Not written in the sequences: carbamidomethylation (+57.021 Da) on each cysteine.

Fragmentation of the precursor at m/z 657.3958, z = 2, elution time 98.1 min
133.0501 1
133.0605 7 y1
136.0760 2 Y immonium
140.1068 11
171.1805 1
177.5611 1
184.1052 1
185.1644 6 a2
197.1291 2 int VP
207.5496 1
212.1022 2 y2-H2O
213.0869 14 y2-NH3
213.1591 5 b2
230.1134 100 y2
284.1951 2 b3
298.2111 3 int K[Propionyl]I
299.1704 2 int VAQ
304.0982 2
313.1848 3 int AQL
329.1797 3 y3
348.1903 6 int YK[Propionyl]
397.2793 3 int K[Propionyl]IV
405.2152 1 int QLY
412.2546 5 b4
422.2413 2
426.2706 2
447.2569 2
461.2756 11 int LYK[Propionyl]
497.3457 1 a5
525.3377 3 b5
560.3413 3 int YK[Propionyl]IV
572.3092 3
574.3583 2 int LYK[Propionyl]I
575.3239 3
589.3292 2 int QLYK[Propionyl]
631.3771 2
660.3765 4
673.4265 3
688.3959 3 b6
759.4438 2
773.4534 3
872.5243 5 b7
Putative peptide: LVAQLYK[Propionyl]IVPN
Estimated probability: 0.90
Alternative assignments: -
Molecular formula: C63H104N14O16
Theoretical neutral mass: 1312.7755 Da
Mass error: +1.2 ppm
Matched intensity: 82%
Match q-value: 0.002
Species: Mus musculus
Order not shown by the fragments: L1-V2

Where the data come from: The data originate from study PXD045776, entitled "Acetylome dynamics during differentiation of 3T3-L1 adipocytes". The sample was obtained from Mus musculus. Sample conditions: strain: 3T3-L1; material: differentiating adipocyte cells; extract: acetyl-lysine peptide immunoaffinity enrichment. Enzyme: trypsin. Acquisition was done on Q Exactive HF.